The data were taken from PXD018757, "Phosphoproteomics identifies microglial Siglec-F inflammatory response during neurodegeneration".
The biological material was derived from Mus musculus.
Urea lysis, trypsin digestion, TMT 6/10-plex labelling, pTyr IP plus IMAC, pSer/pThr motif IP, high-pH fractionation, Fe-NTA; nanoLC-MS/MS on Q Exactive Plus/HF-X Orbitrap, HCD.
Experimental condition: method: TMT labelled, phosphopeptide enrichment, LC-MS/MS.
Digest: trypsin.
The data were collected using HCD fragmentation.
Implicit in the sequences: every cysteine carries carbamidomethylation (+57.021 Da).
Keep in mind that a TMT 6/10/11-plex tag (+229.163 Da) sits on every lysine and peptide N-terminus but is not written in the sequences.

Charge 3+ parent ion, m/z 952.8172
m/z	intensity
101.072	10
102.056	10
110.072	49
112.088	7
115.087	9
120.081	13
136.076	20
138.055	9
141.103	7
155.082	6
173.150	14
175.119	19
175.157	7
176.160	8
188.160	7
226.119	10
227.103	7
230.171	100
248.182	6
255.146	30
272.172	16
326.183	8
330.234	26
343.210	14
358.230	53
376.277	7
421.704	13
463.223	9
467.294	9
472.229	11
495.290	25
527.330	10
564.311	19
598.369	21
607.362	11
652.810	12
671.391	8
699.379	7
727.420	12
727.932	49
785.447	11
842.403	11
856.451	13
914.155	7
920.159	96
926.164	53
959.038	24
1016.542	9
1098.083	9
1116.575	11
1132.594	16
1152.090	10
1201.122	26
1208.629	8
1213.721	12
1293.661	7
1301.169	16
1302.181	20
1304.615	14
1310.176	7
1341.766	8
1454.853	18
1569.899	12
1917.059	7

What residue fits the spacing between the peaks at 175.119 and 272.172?
The spacing comes out at 97.053. That corresponds to proline (P), residue mass 97.053.

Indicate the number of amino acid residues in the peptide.
Its length is 20 residues.

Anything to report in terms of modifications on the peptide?
Yes, the peptide carries phosphorylation on S3.

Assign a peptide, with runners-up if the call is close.
  QHS(+79.97)YDTFVDLQKEEAALAPR	0.99

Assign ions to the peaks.
imm. Q	101.072
imm. E	102.056
imm. H	110.072
imm. R-NH3	112.088
imm. F	120.081
imm. Y	136.076
y1	175.119
whole tag	230.171
y2-NH3	255.146
y2	272.172
y3-NH3	326.183
a1	330.234
y3	343.210
b1	358.230
b5-H3PO4²⁺	421.704
DTFV internal	463.223
a2	467.294
b6-H3PO4²⁺	472.229
b2	495.290
y5	527.330
b3-H3PO4	564.311
y6	598.369
y9²⁺	607.362
b9-H3PO4²⁺	652.810
y10²⁺	671.391
y7	727.420
y11²⁺	727.932
y12²⁺	785.447
b5-H3PO4	842.403
y8	856.451
parent-H3PO4³⁺	920.159
y15²⁺	959.038
y16²⁺	1016.542
y17²⁺	1098.083
b15-H3PO4²⁺	1116.575
y18-H3PO4²⁺	1132.594
b16-H3PO4²⁺	1152.090
y19-H3PO4²⁺	1201.122
b17-H3PO4²⁺	1208.629
y9	1213.721
b9-H3PO4	1304.615
y10	1341.766
y11	1454.853
y12	1569.899
y15	1917.059

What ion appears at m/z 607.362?
The m/z 607.362 peak is y9²⁺, meaning the last 9 residues (KEEAALAPR), charge 2+.

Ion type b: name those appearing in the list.
b1 and b2.

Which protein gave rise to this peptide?
Glutamate receptor ionotropic, NMDA 2B (Grin2b, Q01097), residues 1301 to 1320.

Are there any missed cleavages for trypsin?
Missed after K12; count 1.